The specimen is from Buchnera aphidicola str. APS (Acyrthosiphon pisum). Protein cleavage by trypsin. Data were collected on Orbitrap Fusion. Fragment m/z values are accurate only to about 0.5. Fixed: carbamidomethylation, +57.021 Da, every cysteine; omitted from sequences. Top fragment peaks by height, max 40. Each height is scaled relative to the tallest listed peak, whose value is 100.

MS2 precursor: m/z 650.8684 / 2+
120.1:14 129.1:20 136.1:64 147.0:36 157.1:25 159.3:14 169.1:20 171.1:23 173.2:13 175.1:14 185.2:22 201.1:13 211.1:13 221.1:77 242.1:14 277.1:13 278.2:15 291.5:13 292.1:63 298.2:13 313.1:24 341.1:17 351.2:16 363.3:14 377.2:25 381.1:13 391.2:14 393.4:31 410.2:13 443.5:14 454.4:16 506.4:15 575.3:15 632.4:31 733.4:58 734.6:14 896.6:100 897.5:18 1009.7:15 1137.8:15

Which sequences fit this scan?
YGAIYGGLIFVK
Posterior probability: 0.99

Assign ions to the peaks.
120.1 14 F immonium
129.1 20 y(1)-H2O
136.1 64 unassigned
147.0 36 y(1)
157.1 25 unassigned
159.3 14 unassigned
169.1 20 unassigned
171.1 23 unassigned
173.2 13 unassigned
175.1 14 unassigned
185.2 22 unassigned
201.1 13 unassigned
211.1 13 unassigned
221.1 77 b(2)
242.1 14 unassigned
277.1 13 unassigned
278.2 15 unassigned
291.5 13 unassigned
292.1 63 b(3)
298.2 13 unassigned
313.1 24 unassigned
341.1 17 unassigned
351.2 16 unassigned
363.3 14 unassigned
377.2 25 a(4)
381.1 13 unassigned
391.2 14 unassigned
393.4 31 y(3)
410.2 13 unassigned
443.5 14 unassigned
454.4 16 unassigned
506.4 15 y(4)
575.3 15 unassigned
632.4 31 unassigned
733.4 58 y(7)
734.6 14 y(7) iso1
896.6 100 y(8)
897.5 18 y(8) iso1
1009.7 15 y(9)
1137.8 15 y(11)

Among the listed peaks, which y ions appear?
y1, y3, y4, y7, y8, y9 and y11.

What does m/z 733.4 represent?
m/z 733.4 is identified as y(7), representing the last 7 residues (GGLIFVK), charge 1+.

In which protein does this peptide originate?
Tryptophan biosynthesis protein TrpCF (trpC, P57366), residues 275 to 286.